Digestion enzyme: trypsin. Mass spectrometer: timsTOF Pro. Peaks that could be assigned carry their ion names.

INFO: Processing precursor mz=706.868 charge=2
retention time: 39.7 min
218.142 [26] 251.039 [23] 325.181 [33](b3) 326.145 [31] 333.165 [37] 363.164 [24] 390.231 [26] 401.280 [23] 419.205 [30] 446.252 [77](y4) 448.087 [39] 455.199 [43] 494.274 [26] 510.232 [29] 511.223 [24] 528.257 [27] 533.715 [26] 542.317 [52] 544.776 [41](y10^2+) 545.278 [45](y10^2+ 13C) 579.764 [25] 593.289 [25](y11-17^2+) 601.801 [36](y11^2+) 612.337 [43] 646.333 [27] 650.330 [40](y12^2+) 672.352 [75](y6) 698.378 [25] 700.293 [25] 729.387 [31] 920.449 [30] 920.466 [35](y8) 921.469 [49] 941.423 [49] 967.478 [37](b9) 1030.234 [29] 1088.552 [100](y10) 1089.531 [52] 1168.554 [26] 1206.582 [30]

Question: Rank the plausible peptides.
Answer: LPNPAFTPEIN[Deamidated]AK
Probability correct: 90%
Alternative assignments: none

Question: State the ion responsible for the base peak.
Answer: What appears at m/z 1088.552 is y10, namely the last 10 residues (PAFTPEINAK), charge 1+.

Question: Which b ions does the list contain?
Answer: b3 and b9.

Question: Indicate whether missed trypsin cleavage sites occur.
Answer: Zero missed sites.